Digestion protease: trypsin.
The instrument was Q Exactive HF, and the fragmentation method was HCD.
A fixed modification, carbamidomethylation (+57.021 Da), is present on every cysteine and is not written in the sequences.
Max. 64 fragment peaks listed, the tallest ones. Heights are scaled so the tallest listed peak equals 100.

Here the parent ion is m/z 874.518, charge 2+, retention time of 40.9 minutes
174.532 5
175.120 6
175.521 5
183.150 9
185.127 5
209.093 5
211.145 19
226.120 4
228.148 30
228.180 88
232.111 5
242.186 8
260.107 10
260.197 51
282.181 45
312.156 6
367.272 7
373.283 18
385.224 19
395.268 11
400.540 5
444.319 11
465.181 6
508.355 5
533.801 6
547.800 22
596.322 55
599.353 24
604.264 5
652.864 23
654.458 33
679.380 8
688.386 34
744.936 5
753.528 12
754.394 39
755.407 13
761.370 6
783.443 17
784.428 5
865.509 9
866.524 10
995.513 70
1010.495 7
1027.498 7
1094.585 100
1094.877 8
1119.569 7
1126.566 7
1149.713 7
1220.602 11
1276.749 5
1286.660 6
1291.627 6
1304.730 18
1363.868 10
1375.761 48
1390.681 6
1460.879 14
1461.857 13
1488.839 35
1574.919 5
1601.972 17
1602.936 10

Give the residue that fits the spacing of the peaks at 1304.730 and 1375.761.
Gap: 71.031 | Match: alanine (A) | Residue mass: 71.037

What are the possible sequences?
RLDLTPSPDVPLAILK - 99%

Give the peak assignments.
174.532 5 ?
175.120 6 ?
175.521 5 ?
183.150 9 int PL-CO
185.127 5 int LA
209.093 5 ?
211.145 19 int PL
226.120 4 ?
228.148 30 ?
228.180 88 ?
232.111 5 ?
242.186 8 y2-H2O
260.107 10 ?
260.197 51 y2
282.181 45 int PLA
312.156 6 int PDV
367.272 7 ?
373.283 18 y3
385.224 19 b3
395.268 11 int PLAI
400.540 5 ?
444.319 11 y4
465.181 6 ?
508.355 5 ?
533.801 6 ?
547.800 22 b10 2+
596.322 55 b11 2+
599.353 24 b5
604.264 5 ?
652.864 23 b12 2+
654.458 33 y6
679.380 8 b6-NH3
688.386 34 b13 2+
744.936 5 b14 2+
753.528 12 y7
754.394 39 ?
755.407 13 ?
761.370 6 ?
783.443 17 b7
784.428 5 ?
865.509 9 prec-H2O 2+
866.524 10 ?
995.513 70 b9
1010.495 7 ?
1027.498 7 ?
1094.585 100 b10
1094.877 8 ?
1119.569 7 ?
1126.566 7 ?
1149.713 7 ?
1220.602 11 ?
1276.749 5 ?
1286.660 6 ?
1291.627 6 ?
1304.730 18 b12
1363.868 10 ?
1375.761 48 b13
1390.681 6 ?
1460.879 14 ?
1461.857 13 ?
1488.839 35 b14
1574.919 5 y15-NH3
1601.972 17 ?
1602.936 10 ?

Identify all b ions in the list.
b3, b5, b7, b9, b10, b11, b12, b13 and b14.

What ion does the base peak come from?
You are looking at b10 at m/z 1094.585, which corresponds to the first 10 residues (RLDLTPSPDV), charge 1+.

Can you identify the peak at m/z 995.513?
The ion at m/z 995.513 is b9, corresponding to the first 9 residues (RLDLTPSPD), charge 1+.

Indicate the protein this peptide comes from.
Legumain (LGMN, F6QSX9), residues 312 to 327.